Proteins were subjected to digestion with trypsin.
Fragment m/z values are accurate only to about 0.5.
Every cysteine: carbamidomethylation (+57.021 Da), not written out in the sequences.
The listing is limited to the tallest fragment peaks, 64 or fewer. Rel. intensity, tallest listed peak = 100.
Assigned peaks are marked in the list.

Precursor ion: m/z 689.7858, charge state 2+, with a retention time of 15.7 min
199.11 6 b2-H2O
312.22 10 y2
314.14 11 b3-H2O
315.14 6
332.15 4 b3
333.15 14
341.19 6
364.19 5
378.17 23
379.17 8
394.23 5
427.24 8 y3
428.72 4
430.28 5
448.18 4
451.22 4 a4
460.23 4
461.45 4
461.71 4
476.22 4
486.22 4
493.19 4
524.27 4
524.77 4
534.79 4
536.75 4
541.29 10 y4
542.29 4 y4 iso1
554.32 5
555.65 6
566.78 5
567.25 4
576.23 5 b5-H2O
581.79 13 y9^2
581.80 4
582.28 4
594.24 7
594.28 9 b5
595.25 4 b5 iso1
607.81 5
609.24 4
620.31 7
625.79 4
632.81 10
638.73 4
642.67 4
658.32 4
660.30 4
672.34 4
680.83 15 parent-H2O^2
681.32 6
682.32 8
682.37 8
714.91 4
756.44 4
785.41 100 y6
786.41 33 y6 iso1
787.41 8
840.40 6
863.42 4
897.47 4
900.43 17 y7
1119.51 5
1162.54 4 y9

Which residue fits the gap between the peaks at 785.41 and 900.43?
Subtraction gives 115.02, which matches the residue mass of aspartate (D) (115.03).

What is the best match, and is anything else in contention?
DTDFDPFNDHR (99%)

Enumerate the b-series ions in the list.
b3 and b5.

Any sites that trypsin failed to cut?
No missed sites.

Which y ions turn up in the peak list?
y2, y3, y4, y6, y7 and y9.